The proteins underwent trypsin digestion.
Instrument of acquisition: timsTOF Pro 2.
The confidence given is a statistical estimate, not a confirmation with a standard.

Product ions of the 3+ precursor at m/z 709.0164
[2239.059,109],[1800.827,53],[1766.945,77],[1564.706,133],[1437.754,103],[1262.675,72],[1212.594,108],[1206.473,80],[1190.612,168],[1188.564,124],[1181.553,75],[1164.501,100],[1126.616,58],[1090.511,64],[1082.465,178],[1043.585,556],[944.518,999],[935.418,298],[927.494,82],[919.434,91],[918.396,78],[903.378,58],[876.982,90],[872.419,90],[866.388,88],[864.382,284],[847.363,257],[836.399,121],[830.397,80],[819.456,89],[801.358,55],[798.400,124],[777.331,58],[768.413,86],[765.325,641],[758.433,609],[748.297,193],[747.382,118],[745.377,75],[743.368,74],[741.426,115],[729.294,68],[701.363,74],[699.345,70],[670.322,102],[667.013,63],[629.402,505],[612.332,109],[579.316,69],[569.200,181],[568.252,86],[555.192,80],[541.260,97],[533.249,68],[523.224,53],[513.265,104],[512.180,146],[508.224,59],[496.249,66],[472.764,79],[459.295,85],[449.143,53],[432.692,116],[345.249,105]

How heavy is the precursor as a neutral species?
2124.027 Da, the result of (m/z minus 1.00728) times 3.

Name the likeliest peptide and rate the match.
YM[Oxidation]NSGPVVAM[Oxidation]VWEGLNVVK, probability 99%

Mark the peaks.
345.249 = y3 | 459.295 = y4 | 472.764 = y8²⁺ | 512.180 = b4 | 569.200 = b5 | 629.402 = y6 | 741.426 = y7-NH3 | 748.297 = b7-NH3 | 758.433 = y7 | 765.325 = b7 | 836.399 = a8 | 847.363 = b8-NH3 | 864.382 = b8 | 918.396 = b9-NH3 | 927.494 = y8-NH3 | 935.418 = b9 | 944.518 = y8 | 1043.585 = y9 | 1082.465 = b10 | 1126.616 = y10-CH4SO | 1164.501 = b11-NH3 | 1181.553 = b11 | 1190.612 = y10

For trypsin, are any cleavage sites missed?
No site was missed.

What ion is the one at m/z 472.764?
m/z 472.764 is identified as y8²⁺, representing the last 8 residues (WEGLNVVK), charge 2+.